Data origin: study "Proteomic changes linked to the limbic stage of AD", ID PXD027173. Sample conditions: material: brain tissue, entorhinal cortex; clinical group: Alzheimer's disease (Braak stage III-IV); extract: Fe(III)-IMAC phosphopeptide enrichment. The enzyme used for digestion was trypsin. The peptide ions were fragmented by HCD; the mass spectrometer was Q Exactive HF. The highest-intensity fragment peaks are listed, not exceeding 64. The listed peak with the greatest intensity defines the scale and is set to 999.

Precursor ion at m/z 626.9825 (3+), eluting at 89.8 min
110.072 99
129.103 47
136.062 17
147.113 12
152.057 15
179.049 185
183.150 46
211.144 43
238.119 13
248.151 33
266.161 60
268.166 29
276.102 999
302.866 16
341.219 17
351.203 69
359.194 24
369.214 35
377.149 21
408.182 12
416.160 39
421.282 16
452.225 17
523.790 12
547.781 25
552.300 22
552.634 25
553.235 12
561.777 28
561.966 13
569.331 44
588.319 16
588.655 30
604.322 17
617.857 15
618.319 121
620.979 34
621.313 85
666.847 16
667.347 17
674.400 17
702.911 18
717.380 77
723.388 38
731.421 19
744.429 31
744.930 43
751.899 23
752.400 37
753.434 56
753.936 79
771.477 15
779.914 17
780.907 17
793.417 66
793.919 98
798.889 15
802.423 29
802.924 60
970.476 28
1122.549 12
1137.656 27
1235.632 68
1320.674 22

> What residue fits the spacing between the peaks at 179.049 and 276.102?
The observed gap, 97.053, agrees with the residue mass of proline (P), 97.053.

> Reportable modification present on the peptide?
Yes, the following: phosphorylation on S6 and carbamidomethylation on C16.

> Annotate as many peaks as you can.
110.072 imm. H; 179.049 y1+; 183.150 int. PL-CO; 211.144 int. PL; 248.151 b2-H2O+; 266.161 b2+; 268.166 int. PLG; 276.102 y2+; 359.194 b6-H3PO4++; 369.214 int. PLGT; 377.149 y3+; 408.182 b6++; 416.160 y4-H2O+; 421.282 int. PPLL; 561.777 b9++; 569.331 b10-H3PO4++; 617.857 b11-H3PO4++; 618.319 b10++; 620.979 parent-H2O+++; 621.313 parent-NH3+++; 666.847 b11++; 667.347 b11++ 13C; 674.400 b12-H3PO4++; 702.911 b13-H3PO4++; 717.380 b6-H3PO4+; 723.388 b12++; 751.899 b13++; 752.400 b13++ 13C; 753.434 b14-H3PO4++; 753.936 b14-H3PO4++ 13C; 793.417 b14-H2O++; 793.919 b14-H2O++ 13C; 802.423 b14++; 1122.549 b9+; 1137.656 b10-H3PO4+; 1235.632 b10+

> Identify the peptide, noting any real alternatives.
HKPRES(+79.97)PPLLPLGTPC(+57.02) - 99%

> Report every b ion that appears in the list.
b2, b6, b9, b10, b11, b12, b13 and b14.

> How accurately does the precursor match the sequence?
Theory gives m/z 626.9814; the error is then +1.8 ppm.

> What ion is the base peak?
At m/z 276.102: y2+, corresponding to the last 2 residues (PC), charge 1+.

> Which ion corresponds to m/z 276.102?
The annotation at m/z 276.102 is y2+, which stands for the last 2 residues (PC), charge 1+.